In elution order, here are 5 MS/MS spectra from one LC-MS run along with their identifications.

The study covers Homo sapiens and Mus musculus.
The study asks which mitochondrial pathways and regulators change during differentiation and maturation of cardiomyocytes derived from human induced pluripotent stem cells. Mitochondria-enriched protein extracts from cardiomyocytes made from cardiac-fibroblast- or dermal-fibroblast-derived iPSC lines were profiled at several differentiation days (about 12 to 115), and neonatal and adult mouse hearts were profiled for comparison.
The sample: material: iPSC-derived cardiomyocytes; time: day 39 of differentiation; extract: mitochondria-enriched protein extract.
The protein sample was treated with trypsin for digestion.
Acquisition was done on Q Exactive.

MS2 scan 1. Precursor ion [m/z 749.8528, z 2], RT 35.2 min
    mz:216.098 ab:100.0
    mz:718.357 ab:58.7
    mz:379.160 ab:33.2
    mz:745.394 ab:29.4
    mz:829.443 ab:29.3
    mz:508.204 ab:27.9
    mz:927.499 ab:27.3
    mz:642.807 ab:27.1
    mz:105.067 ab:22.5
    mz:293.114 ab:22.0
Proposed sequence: SQYEVM(ox)AEQNRK [fairly high]
Formula: C61H99N19O23S | Intensity explained: 64% | Protein's organism: Homo sapiens
Identified fragments:
    mz:216.098 ab:100.0 b2
    mz:718.357 ab:58.7 n/a
    mz:379.160 ab:33.2 b3
    mz:745.394 ab:29.4 y6
    mz:829.443 ab:29.3 n/a
    mz:508.204 ab:27.9 b4
    mz:927.499 ab:27.3 y8-CH4SO
    mz:642.807 ab:27.1 n/a
    mz:105.067 ab:22.5 n/a
    mz:293.114 ab:22.0 int YE

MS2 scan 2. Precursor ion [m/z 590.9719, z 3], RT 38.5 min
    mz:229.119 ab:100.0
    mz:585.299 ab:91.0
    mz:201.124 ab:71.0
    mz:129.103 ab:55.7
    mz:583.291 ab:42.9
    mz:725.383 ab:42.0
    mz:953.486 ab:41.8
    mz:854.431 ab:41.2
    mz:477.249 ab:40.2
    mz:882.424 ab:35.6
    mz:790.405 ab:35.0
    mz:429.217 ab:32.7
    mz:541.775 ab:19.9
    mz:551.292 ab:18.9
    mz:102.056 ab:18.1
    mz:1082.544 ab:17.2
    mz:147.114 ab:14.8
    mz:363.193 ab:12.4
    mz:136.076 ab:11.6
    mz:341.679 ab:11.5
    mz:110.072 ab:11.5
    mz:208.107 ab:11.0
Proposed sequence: RVEAEPAEVTERQEK [fairly high]
Formula: C73H123N23O28 | Intensity explained: 44% | Protein's organism: Homo sapiens
Identified fragments:
    mz:229.119 ab:100.0 n/a
    mz:585.299 ab:91.0 b5
    mz:201.124 ab:71.0 n/a
    mz:129.103 ab:55.7 y1-H2O
    mz:583.291 ab:42.9 n/a
    mz:725.383 ab:42.0 n/a
    mz:953.486 ab:41.8 n/a
    mz:854.431 ab:41.2 a8
    mz:477.249 ab:40.2 n/a
    mz:882.424 ab:35.6 b8
    mz:790.405 ab:35.0 y6
    mz:429.217 ab:32.7 n/a
    mz:541.775 ab:19.9 b10 2+
    mz:551.292 ab:18.9 n/a
    mz:102.056 ab:18.1 Imm-E
    mz:1082.544 ab:17.2 b10
    mz:147.114 ab:14.8 y1
    mz:363.193 ab:12.4 n/a
    mz:136.076 ab:11.6 n/a
    mz:341.679 ab:11.5 b6 2+
    mz:110.072 ab:11.5 n/a
    mz:208.107 ab:11.0 n/a

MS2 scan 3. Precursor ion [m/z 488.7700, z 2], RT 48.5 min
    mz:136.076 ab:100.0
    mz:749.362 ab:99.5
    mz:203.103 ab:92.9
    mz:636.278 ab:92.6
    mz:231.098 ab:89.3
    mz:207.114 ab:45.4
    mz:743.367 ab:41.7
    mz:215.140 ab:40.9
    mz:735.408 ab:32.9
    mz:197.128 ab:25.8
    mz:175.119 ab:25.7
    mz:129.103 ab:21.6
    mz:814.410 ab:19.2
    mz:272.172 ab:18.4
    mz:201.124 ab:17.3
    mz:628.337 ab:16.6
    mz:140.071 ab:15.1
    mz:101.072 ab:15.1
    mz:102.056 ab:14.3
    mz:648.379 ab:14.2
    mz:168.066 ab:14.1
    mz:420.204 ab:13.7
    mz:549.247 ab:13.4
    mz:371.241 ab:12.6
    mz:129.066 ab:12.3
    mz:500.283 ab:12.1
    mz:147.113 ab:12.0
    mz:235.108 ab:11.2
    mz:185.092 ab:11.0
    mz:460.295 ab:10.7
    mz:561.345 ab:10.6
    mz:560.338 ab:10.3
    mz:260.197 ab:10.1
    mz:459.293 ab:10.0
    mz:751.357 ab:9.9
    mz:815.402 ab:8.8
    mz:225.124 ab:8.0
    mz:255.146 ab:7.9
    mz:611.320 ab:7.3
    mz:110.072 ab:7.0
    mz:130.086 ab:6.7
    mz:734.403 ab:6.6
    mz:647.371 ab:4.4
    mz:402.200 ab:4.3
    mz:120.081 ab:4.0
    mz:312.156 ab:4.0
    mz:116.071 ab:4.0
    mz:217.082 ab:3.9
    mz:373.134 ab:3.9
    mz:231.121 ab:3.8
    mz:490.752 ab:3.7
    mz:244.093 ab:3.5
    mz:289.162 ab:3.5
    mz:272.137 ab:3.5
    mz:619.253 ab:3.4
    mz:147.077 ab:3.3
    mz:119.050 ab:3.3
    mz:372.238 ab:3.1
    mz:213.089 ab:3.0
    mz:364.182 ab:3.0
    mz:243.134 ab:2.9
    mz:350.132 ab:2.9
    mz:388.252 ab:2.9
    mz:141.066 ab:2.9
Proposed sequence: ELSSTAQLK [fairly high]
Formula: C41H73N11O16 | Intensity explained: 15% | Protein's organism: Homo sapiens
Identified fragments:
    mz:136.076 ab:100.0 n/a
    mz:749.362 ab:99.5 n/a
    mz:203.103 ab:92.9 n/a
    mz:636.278 ab:92.6 n/a
    mz:231.098 ab:89.3 n/a
    mz:207.114 ab:45.4 n/a
    mz:743.367 ab:41.7 n/a
    mz:215.140 ab:40.9 a2
    mz:735.408 ab:32.9 n/a
    mz:197.128 ab:25.8 n/a
    mz:175.119 ab:25.7 n/a
    mz:129.103 ab:21.6 y1-H2O
    mz:814.410 ab:19.2 n/a
    mz:272.172 ab:18.4 n/a
    mz:201.124 ab:17.3 n/a
    mz:628.337 ab:16.6 n/a
    mz:140.071 ab:15.1 n/a
    mz:101.072 ab:15.1 Imm-Q
    mz:102.056 ab:14.3 a1
    mz:648.379 ab:14.2 n/a
    mz:168.066 ab:14.1 n/a
    mz:420.204 ab:13.7 n/a
    mz:549.247 ab:13.4 n/a
    mz:371.241 ab:12.6 n/a
    mz:129.066 ab:12.3 n/a
    mz:500.283 ab:12.1 n/a
    mz:147.113 ab:12.0 y1
    mz:235.108 ab:11.2 n/a
    mz:185.092 ab:11.0 n/a
    mz:460.295 ab:10.7 n/a
    mz:561.345 ab:10.6 n/a
    mz:560.338 ab:10.3 y5
    mz:260.197 ab:10.1 y2
    mz:459.293 ab:10.0 y4
    mz:751.357 ab:9.9 n/a
    mz:815.402 ab:8.8 n/a
    mz:225.124 ab:8.0 b2-H2O
    mz:255.146 ab:7.9 n/a
    mz:611.320 ab:7.3 n/a
    mz:110.072 ab:7.0 n/a
    mz:130.086 ab:6.7 y1-NH3
    mz:734.403 ab:6.6 y7
    mz:647.371 ab:4.4 y6
    mz:402.200 ab:4.3 n/a
    mz:120.081 ab:4.0 n/a
    mz:312.156 ab:4.0 b3-H2O
    mz:116.071 ab:4.0 n/a
    mz:217.082 ab:3.9 n/a
    mz:373.134 ab:3.9 n/a
    mz:231.121 ab:3.8 n/a
    mz:490.752 ab:3.7 n/a
    mz:244.093 ab:3.5 n/a
    mz:289.162 ab:3.5 n/a
    mz:272.137 ab:3.5 n/a
    mz:619.253 ab:3.4 n/a
    mz:147.077 ab:3.3 n/a
    mz:119.050 ab:3.3 n/a
    mz:372.238 ab:3.1 n/a
    mz:213.089 ab:3.0 n/a
    mz:364.182 ab:3.0 n/a
    mz:243.134 ab:2.9 b2
    mz:350.132 ab:2.9 n/a
    mz:388.252 ab:2.9 y3
    mz:141.066 ab:2.9 n/a

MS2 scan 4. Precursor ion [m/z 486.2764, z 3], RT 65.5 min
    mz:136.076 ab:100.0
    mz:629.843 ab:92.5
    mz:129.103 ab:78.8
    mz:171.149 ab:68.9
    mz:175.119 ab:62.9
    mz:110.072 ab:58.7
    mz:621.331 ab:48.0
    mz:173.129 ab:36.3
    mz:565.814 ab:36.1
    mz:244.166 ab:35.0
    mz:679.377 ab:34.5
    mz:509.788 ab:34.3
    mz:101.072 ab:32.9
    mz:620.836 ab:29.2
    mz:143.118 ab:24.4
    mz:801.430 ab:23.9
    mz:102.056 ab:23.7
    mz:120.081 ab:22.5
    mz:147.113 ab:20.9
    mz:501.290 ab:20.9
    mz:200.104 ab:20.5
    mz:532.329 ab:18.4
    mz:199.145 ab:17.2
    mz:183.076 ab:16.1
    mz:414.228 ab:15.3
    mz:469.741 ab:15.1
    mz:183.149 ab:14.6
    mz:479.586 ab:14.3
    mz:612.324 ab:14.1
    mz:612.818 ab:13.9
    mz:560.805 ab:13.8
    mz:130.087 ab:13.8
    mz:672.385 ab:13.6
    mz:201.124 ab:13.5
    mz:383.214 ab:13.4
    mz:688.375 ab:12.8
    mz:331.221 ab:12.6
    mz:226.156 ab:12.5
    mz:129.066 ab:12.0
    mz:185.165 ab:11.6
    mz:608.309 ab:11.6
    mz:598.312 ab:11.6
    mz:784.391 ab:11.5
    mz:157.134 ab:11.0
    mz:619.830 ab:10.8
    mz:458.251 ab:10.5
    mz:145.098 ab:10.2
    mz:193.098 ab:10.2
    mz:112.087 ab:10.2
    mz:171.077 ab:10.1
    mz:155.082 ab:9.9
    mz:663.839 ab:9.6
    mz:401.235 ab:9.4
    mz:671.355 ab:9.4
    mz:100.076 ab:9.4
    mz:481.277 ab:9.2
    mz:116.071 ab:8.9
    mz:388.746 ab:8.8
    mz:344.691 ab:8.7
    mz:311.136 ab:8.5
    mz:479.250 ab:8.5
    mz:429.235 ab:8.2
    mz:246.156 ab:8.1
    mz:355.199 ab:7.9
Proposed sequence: VVQETVLVEERR [high]
Formula: C62H109N19O21 | Intensity explained: 38% | Protein's organism: Homo sapiens
Identified fragments:
    mz:136.076 ab:100.0 n/a
    mz:629.843 ab:92.5 y10 2+
    mz:129.103 ab:78.8 n/a
    mz:171.149 ab:68.9 a2
    mz:175.119 ab:62.9 y1
    mz:110.072 ab:58.7 n/a
    mz:621.331 ab:48.0 y10-NH3 2+
    mz:173.129 ab:36.3 n/a
    mz:565.814 ab:36.1 y9 2+
    mz:244.166 ab:35.0 n/a
    mz:679.377 ab:34.5 y11 2+
    mz:509.788 ab:34.3 n/a
    mz:101.072 ab:32.9 Imm-Q
    mz:620.836 ab:29.2 y10-H2O 2+
    mz:143.118 ab:24.4 n/a
    mz:801.430 ab:23.9 n/a
    mz:102.056 ab:23.7 Imm-E
    mz:120.081 ab:22.5 n/a
    mz:147.113 ab:20.9 n/a
    mz:501.290 ab:20.9 y8 2+
    mz:200.104 ab:20.5 n/a
    mz:532.329 ab:18.4 n/a
    mz:199.145 ab:17.2 b2
    mz:183.076 ab:16.1 n/a
    mz:414.228 ab:15.3 n/a
    mz:469.741 ab:15.1 n/a
    mz:183.149 ab:14.6 n/a
    mz:479.586 ab:14.3 n/a
    mz:612.324 ab:14.1 n/a
    mz:612.818 ab:13.9 n/a
    mz:560.805 ab:13.8 n/a
    mz:130.087 ab:13.8 n/a
    mz:672.385 ab:13.6 n/a
    mz:201.124 ab:13.5 n/a
    mz:383.214 ab:13.4 n/a
    mz:688.375 ab:12.8 y5
    mz:331.221 ab:12.6 y2
    mz:226.156 ab:12.5 n/a
    mz:129.066 ab:12.0 n/a
    mz:185.165 ab:11.6 n/a
    mz:608.309 ab:11.6 n/a
    mz:598.312 ab:11.6 n/a
    mz:784.391 ab:11.5 n/a
    mz:157.134 ab:11.0 n/a
    mz:619.830 ab:10.8 n/a
    mz:458.251 ab:10.5 n/a
    mz:145.098 ab:10.2 n/a
    mz:193.098 ab:10.2 n/a
    mz:112.087 ab:10.2 Imm-R-NH3
    mz:171.077 ab:10.1 n/a
    mz:155.082 ab:9.9 n/a
    mz:663.839 ab:9.6 n/a
    mz:401.235 ab:9.4 y6 2+
    mz:671.355 ab:9.4 y5-NH3
    mz:100.076 ab:9.4 n/a
    mz:481.277 ab:9.2 n/a
    mz:116.071 ab:8.9 n/a
    mz:388.746 ab:8.8 n/a
    mz:344.691 ab:8.7 y5 2+
    mz:311.136 ab:8.5 n/a
    mz:479.250 ab:8.5 n/a
    mz:429.235 ab:8.2 n/a
    mz:246.156 ab:8.1 n/a
    mz:355.199 ab:7.9 n/a

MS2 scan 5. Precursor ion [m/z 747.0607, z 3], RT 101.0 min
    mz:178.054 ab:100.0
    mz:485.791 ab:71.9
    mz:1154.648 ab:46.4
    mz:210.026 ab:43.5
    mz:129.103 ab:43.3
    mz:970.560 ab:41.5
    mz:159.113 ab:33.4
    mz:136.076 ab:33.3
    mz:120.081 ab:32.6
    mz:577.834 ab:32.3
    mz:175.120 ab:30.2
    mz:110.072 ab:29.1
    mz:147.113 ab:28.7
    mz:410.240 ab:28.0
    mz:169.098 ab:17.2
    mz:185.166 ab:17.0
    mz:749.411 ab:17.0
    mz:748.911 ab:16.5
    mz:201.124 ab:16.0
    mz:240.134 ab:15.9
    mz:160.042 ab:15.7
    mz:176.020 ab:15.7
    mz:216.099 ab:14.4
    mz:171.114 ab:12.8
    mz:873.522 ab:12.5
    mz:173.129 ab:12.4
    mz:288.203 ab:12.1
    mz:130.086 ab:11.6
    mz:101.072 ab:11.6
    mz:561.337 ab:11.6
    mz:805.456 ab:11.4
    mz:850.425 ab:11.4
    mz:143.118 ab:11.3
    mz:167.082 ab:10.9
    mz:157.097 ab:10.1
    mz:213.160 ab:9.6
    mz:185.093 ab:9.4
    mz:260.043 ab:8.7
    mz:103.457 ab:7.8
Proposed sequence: VSAENEIGIGDPSPPSKPVFAK [fairly high]
Formula: C100H159N25O33 | Intensity explained: 50% | Protein's organism: Homo sapiens
Identified fragments:
    mz:178.054 ab:100.0 n/a
    mz:485.791 ab:71.9 y9 2+
    mz:1154.648 ab:46.4 n/a
    mz:210.026 ab:43.5 n/a
    mz:129.103 ab:43.3 y1-H2O
    mz:970.560 ab:41.5 n/a
    mz:159.113 ab:33.4 a2
    mz:136.076 ab:33.3 n/a
    mz:120.081 ab:32.6 Imm-F
    mz:577.834 ab:32.3 y11 2+
    mz:175.120 ab:30.2 n/a
    mz:110.072 ab:29.1 n/a
    mz:147.113 ab:28.7 y1
    mz:410.240 ab:28.0 int PPSK
    mz:169.098 ab:17.2 b2-H2O
    mz:185.166 ab:17.0 n/a
    mz:749.411 ab:17.0 y15 2+ isotope
    mz:748.911 ab:16.5 y15 2+
    mz:201.124 ab:16.0 y2-NH3
    mz:240.134 ab:15.9 b3-H2O
    mz:160.042 ab:15.7 n/a
    mz:176.020 ab:15.7 n/a
    mz:216.099 ab:14.4 n/a
    mz:171.114 ab:12.8 int IG
    mz:873.522 ab:12.5 y8
    mz:173.129 ab:12.4 n/a
    mz:288.203 ab:12.1 n/a
    mz:130.086 ab:11.6 y1-NH3
    mz:101.072 ab:11.6 n/a
    mz:561.337 ab:11.6 y5
    mz:805.456 ab:11.4 y16 2+
    mz:850.425 ab:11.4 n/a
    mz:143.118 ab:11.3 int IG-CO
    mz:167.082 ab:10.9 int PS-H2O
    mz:157.097 ab:10.1 int PS-CO
    mz:213.160 ab:9.6 n/a
    mz:185.093 ab:9.4 int PS
    mz:260.043 ab:8.7 n/a
    mz:103.457 ab:7.8 n/a